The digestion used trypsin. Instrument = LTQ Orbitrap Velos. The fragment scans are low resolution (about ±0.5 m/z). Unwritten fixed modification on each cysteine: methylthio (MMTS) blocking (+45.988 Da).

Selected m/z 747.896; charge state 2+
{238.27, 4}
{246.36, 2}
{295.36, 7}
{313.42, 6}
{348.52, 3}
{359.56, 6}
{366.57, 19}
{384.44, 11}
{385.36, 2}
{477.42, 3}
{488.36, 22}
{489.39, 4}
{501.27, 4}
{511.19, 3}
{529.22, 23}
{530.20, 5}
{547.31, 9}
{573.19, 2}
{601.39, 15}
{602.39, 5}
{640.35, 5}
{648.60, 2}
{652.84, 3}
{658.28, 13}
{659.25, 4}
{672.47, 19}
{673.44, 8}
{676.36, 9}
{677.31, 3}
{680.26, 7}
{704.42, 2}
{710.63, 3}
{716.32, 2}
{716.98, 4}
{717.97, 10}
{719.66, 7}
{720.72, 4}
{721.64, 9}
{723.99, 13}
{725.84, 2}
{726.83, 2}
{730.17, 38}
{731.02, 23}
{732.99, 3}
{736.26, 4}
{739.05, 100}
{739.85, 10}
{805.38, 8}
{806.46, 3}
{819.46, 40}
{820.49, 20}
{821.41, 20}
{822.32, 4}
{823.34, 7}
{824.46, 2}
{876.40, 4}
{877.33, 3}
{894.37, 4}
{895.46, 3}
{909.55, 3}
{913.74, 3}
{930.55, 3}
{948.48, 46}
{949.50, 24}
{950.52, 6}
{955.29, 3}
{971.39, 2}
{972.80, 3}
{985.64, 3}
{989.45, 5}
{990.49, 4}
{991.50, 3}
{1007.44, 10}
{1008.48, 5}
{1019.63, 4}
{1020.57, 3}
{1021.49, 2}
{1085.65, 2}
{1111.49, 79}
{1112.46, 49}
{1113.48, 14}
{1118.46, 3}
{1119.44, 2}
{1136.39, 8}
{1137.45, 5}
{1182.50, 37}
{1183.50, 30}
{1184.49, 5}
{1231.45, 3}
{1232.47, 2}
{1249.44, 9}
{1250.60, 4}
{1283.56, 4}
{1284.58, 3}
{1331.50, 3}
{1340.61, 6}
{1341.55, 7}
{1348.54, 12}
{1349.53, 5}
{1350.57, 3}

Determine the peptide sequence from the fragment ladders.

Precursor m/z = 747.896, charge = 2+, neutral mass = 1493.777 Da.

y series, C-terminal residue first, counted from water plus a proton (19.018):
y ion 488.36: +469.34 = an open gap
y ion 601.39: +113.03 = L/I
y ion 672.47: +71.08 = A
y ion 819.46: +146.99 = F
y ion 948.48: +129.02 = E
y ion 1111.49: +163.01 = Y
y ion 1182.50: +71.01 = A
y ion 1283.56: +101.06 = T
y ion 1340.61: +57.05 = G
Taking the last y ion from MH+ leaves 154.17 = possibly G + P (order not shown)

b-ion series, N-terminus onward, starting at 1.007 (a proton):
b ion 384.44: +383.43 = an open gap
b ion 547.31: +162.87 = Y
b ion 676.36: +129.05 = E
b ion 823.34: +146.98 = F
b ion 894.37: +71.03 = A
b ion 1007.44: +113.07 = L/I
b ion 1136.39: +128.95 = E
b ion 1249.44: +113.05 = L/I
b ion 1348.54: +99.10 = V
Between the last b ion and the whole peptide (MH+ - H2O): 128.23 = K/Q

These steps get as far as [154.17]GTAYEFALELV(K/Q), leaving the gaps open. L = Leu or Ile.

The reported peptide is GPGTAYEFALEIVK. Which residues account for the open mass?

GP accounts for the 154.17 gap (calc. 154.074).
Its calculated mass is 1493.777 Da, and the precursor gives 1493.777.

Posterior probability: 0.99
Explained peaks:
* 488.36 = y4
* 601.39 = y5 +L
* 672.47 = y6 +A
* 819.46 = y7 +F
* 948.48 = y8 +E
* 1111.49 = y9 +Y
* 1182.50 = y10 +A
* 1283.56 = y11 +T
* 1340.61 = y12 +G
* 384.44 = b5
* 547.31 = b6 +Y
* 676.36 = b7 +E
* 823.34 = b8 +F
* 894.37 = b9 +A
* 1007.44 = b10 +L
* 1136.39 = b11 +E
* 1249.44 = b12 +I
* 1348.54 = b13 +V
* 930.55 = y8-H2O
* 529.22 = b6-H2O
* 658.28 = b7-H2O
* 805.38 = b8-H2O
* 876.40 = b9-H2O
* 989.45 = b10-H2O
* 1118.46 = b11-H2O
* 739.05 = precursor-H2O^2+
* 385.36 = b5 isotope
* 489.39 = y4 isotope
* 530.20 = b6-H2O isotope
* 602.39 = y5 isotope
* 659.25 = b7-H2O isotope
* 673.44 = y6 isotope
* 677.31 = b7 isotope
* 806.46 = b8-H2O isotope
* 820.49 = y7 isotope
* 824.46 = b8 isotope
* 877.33 = b9-H2O isotope
* 895.46 = b9 isotope
* 949.50 = y8 isotope
* 1008.48 = b10 isotope
* 1112.46 = y9 isotope
* 1119.44 = b11-H2O isotope
* 1137.45 = b11 isotope
* 1183.50 = y10 isotope
* 1250.60 = b12 isotope
* 1284.58 = y11 isotope
* 1349.53 = b13 isotope